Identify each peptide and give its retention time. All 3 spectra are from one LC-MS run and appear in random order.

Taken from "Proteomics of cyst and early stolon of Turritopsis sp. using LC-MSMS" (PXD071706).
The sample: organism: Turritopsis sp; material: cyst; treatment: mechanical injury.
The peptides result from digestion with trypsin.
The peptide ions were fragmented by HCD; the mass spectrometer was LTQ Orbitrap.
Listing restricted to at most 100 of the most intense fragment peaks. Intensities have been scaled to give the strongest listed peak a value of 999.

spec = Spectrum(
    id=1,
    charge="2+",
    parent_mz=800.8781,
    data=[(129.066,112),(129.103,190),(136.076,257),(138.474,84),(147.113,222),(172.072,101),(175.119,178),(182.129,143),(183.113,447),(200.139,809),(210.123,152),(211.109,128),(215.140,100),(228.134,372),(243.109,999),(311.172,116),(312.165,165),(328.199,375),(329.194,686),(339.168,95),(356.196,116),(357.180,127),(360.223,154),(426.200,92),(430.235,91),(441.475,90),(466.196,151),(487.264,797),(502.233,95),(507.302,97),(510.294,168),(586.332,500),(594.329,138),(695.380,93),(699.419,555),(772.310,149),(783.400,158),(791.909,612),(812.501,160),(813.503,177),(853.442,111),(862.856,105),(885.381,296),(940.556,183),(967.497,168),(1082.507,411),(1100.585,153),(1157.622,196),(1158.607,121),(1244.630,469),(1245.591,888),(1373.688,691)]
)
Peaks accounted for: {"y1+ +K": 147.113, "y3+ +NV": 360.223, "y4+ +F": 507.302, "y5+ +S": 594.329, "y6+ +T": 695.380, "y8+ +GT": 853.442, "y9+ +N": 967.497, "y10+ +D": 1082.507, "y11+ +Y": 1245.591, "b2+ +AG": 129.066, "b3+ +N": 243.109, "b4+ +I": 356.196, "y1-H2O+": 129.103, "b4-NH3+": 339.168, "b5-NH3+": 502.233, "a4+": 328.199, "imm Y": 136.076}
Leading candidate: AGNIYDNGTTSFNVK 99%
tR = 36.4 min

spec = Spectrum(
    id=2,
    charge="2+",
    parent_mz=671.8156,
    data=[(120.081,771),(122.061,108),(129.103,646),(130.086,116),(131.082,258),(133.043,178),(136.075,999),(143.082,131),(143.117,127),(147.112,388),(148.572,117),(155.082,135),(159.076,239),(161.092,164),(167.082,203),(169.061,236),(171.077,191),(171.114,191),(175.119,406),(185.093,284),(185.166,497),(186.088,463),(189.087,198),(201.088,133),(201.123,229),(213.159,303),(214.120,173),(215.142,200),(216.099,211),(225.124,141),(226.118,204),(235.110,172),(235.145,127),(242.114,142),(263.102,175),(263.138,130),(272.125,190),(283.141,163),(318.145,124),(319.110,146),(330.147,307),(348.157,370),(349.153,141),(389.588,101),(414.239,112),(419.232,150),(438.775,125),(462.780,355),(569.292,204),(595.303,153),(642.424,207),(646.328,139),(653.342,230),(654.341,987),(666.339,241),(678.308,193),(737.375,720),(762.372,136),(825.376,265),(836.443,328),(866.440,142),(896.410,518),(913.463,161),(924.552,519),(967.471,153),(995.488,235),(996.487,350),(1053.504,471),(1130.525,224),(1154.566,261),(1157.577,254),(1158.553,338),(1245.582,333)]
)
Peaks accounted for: {"y1+ +R": 175.119, "y6+": 678.308, "y7+ +F": 825.376, "y8+ +A": 896.410, "y9+ +V": 995.488, "y10+ +Y": 1158.553, "y11+ +S": 1245.582, "b2+ +PS": 185.093, "b3+ +Y": 348.157, "b2-H2O+": 167.082, "b3-H2O+": 330.147, "VAFT internal": 419.232, "imm F": 120.081, "imm Y": 136.075}
Leading candidate: PSYVAFTSEGER 99%
tR = 40.3 min

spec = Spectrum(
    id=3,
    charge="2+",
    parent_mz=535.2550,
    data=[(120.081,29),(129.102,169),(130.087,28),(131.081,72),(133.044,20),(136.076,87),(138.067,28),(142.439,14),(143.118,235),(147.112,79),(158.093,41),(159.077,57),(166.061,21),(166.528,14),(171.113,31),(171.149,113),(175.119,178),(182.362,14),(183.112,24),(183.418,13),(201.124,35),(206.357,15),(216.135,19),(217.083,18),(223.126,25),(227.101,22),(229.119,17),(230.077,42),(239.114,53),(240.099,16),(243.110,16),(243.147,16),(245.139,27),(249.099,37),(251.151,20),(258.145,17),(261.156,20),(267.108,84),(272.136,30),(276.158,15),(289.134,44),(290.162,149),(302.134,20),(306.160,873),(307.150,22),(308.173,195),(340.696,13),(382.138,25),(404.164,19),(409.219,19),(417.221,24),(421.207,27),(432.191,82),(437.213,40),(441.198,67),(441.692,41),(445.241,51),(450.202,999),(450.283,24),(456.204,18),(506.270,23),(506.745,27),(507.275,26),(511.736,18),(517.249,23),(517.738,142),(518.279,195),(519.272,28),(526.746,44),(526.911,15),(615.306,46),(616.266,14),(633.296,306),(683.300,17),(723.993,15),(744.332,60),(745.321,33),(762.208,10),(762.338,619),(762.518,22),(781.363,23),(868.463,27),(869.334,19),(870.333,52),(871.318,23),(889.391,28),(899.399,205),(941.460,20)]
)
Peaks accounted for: {"y1+ +R": 175.119, "y3+ +QN": 417.221, "y5+ +DT": 633.296, "y6+ +E": 762.338, "y7+ +H": 899.399, "y7++": 450.202, "y8++ +I": 506.745, "b2+ +GI": 171.113, "b3+ +H": 308.173, "b4+ +E": 437.213, "y1-NH3+": 158.093, "y2-NH3+": 272.136, "y5-NH3+": 616.266, "y6-H2O+": 744.332, "y7-H2O++": 441.198, "y7-NH3++": 441.692, "b3-H2O+": 290.162, "a2+": 143.118, "a4+": 409.219, "precursor-NH3++": 526.746, "DT internal": 217.083, "HE-CO internal": 239.114, "QN internal": 243.110, "HE-H2O internal": 249.099, "IH internal": 251.151, "HE internal": 267.108, "HED internal": 382.138}
Leading candidate: GIHEDTQNR 99%
tR = 17.3 min